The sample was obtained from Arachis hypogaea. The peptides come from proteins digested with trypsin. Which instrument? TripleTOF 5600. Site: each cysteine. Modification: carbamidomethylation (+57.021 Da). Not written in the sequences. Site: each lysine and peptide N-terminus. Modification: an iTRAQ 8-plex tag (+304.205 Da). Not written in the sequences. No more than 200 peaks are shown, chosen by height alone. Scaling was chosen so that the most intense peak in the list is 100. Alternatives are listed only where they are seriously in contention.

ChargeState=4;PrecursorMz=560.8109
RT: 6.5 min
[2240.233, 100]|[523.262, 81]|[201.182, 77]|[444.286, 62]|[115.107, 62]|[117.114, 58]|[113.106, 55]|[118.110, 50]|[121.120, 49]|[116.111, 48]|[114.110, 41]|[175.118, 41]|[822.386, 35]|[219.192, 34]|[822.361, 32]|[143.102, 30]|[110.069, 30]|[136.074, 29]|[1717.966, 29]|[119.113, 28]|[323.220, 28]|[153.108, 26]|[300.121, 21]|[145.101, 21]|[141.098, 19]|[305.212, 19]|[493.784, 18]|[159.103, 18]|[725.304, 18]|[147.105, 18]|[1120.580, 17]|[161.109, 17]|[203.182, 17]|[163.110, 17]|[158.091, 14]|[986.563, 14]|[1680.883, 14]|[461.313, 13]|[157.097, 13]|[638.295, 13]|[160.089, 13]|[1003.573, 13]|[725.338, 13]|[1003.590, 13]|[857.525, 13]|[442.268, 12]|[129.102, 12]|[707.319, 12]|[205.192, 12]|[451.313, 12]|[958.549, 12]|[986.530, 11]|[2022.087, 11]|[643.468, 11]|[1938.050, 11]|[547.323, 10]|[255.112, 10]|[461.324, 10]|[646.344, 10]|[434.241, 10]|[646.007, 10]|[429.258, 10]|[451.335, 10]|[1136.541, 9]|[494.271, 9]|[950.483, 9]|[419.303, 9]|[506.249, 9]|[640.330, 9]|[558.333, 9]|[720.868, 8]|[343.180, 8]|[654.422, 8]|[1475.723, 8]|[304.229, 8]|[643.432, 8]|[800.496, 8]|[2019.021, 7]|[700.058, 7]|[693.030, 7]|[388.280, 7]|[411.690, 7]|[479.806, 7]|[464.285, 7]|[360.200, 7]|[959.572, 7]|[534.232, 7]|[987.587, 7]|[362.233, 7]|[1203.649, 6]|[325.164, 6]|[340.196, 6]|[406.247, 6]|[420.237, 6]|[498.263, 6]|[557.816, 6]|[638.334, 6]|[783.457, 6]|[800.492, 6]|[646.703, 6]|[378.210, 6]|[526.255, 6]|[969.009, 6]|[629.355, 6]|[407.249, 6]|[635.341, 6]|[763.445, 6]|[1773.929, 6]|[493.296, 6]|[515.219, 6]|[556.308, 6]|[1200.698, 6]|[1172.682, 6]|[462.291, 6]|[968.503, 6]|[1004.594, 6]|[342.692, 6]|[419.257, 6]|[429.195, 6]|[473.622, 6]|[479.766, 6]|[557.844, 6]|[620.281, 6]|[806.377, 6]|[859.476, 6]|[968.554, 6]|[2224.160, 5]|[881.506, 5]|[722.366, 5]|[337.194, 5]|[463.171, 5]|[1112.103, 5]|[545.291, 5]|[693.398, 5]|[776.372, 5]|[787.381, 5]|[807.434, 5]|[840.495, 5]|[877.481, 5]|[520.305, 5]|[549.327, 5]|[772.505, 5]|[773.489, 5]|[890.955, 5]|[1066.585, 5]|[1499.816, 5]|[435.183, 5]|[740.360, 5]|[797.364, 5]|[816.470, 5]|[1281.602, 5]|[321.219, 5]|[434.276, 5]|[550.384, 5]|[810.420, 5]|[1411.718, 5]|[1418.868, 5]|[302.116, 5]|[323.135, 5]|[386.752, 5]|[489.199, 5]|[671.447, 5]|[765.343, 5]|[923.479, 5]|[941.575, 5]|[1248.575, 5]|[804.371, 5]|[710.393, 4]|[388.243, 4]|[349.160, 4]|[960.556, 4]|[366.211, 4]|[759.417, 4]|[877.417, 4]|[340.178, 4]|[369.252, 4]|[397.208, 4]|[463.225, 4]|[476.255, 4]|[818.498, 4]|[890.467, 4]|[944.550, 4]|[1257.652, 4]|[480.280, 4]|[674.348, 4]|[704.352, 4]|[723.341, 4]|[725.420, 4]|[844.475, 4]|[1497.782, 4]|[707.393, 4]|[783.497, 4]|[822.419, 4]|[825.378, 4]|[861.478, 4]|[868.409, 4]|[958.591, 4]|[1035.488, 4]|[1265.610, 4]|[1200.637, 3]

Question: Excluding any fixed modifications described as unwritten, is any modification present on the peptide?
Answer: No reportable modification.

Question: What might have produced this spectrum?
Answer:
  RPLEGEKPSDYANR (99%)

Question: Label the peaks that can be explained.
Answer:
2240.233 → precursor
523.262 → y4
115.107 → reporter ion
117.114 → reporter ion
113.106 → reporter ion
118.110 → reporter ion
121.120 → reporter ion
116.111 → reporter ion
114.110 → reporter ion
175.118 → y1
822.386 → y7
136.074 → Imm-Y
1717.966 → b10
119.113 → reporter ion
300.121 → int PSD
305.212 → cleaved tag
493.784 → b6^2
158.091 → y1-NH3
986.563 → b6
461.313 → b1
638.295 → y5
857.525 → b5
707.319 → y6-H2O
958.549 → int PLEGEK
643.468 → a3
429.258 → b5^2
720.868 → y10^2
654.422 → b3-NH3
411.690 → y7^2
360.200 → y3
783.457 → b4-NH3
800.492 → b4
556.308 → precursor-H2O^4
429.195 → int LEGE
473.622 → b7^3
620.281 → y5-H2O
859.476 → b10^2
968.554 → b6-H2O
840.495 → b5-NH3
1418.868 → b7
671.447 → b3
804.371 → y7-H2O
397.208 → int PLEG
890.467 → y13^2